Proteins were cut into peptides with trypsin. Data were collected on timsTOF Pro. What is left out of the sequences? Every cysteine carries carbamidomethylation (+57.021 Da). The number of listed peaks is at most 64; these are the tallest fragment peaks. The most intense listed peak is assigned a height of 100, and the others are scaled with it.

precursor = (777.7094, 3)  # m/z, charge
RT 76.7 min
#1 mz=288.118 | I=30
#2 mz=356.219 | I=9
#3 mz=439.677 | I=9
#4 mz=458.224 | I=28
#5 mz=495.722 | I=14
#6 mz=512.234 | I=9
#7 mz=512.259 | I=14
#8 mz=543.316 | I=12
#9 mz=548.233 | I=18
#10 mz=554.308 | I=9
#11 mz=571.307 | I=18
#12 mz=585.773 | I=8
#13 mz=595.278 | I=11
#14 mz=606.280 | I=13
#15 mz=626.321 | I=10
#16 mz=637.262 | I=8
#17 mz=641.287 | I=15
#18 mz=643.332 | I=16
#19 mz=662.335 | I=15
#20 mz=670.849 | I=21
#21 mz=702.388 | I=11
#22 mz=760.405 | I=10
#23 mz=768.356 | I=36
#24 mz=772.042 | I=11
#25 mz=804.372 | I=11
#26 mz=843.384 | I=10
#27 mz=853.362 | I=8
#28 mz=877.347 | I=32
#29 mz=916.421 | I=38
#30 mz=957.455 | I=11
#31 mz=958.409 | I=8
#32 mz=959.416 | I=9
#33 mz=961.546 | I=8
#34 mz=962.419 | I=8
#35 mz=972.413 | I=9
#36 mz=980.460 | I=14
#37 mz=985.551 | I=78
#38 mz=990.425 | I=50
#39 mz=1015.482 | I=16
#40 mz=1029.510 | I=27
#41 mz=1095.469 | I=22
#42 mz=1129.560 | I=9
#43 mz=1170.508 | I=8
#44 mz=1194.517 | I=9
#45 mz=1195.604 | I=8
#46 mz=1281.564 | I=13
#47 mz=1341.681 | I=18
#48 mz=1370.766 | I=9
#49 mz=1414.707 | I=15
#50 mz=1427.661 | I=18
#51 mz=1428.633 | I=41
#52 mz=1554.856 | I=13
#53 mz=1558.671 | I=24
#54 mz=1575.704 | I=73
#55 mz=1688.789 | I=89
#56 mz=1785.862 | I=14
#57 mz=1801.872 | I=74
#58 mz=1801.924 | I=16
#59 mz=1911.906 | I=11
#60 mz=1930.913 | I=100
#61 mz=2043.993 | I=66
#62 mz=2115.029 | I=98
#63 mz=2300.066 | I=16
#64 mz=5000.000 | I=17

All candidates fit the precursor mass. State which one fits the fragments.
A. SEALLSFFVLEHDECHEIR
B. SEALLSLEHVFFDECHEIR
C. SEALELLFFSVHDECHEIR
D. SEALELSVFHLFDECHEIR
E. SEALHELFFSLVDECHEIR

It's C: SEALELLFFSVHDECHEIR.

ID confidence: 99%
Ions assigned:
m/z 554.308: y4
m/z 843.384: y6
m/z 958.409: y7
m/z 1095.469: y8
m/z 548.233: y8 2+
m/z 1194.517: y9
m/z 1281.564: y10
m/z 641.287: y10 2+
m/z 1428.633: y11
m/z 1575.704: y12
m/z 1688.789: y13
m/z 1801.872: y14
m/z 1930.913: y15
m/z 2043.993: y16
m/z 2115.029: y17
m/z 288.118: b3
m/z 643.332: b6
m/z 1558.671: y12-NH3
m/z 957.455: y15-NH3 2+
m/z 512.234: b5-H2O
m/z 772.042: p-NH3 3+
m/z 356.219: internal-LEL
m/z 959.416: y7 isotope